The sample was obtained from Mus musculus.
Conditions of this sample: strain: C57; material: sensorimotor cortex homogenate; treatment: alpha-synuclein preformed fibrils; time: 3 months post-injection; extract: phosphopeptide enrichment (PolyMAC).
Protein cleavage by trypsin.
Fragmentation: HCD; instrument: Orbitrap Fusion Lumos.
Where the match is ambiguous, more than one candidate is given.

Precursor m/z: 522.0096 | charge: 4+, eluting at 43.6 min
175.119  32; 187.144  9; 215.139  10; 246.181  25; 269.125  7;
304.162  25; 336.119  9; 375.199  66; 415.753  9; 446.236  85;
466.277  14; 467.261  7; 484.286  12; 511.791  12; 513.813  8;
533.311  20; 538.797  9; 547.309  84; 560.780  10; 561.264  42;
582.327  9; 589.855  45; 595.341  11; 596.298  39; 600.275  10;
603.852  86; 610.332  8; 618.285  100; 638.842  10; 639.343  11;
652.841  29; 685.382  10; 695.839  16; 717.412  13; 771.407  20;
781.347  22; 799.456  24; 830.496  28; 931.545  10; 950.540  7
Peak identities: 175.12 (y1); 304.16 (y2); 336.12 (int. YGD); 375.20 (y3); 446.24 (y4); 466.28 (b4-H2O); 467.26 (b4-NH3); 484.29 (b4); 511.79 (b9-H3PO4 2+); 547.31 (b10-H3PO4 2+); 560.78 (b9 2+); 561.26 (y5); 596.30 (b10 2+); 600.28 (y6-H2O); 603.85 (b11-H3PO4 2+); 618.29 (y6); 652.84 (b11 2+); 685.38 (b12-H3PO4 2+); 695.84 (y13-H3PO4 2+); 771.41 (b14-H3PO4 2+); 781.35 (y7)
Assignment: KQNLLAS(+79.97)REALYGDAAER, probability 99%
Modified residues: phosphorylation on S7
Chemical formula: C85H142N27O32P
Theoretical neutral mass: 2084.0052 Da
Precursor mass error: +2.0 ppm
Bond coverage: 10 of 17
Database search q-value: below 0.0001
Protein's organism: Mus musculus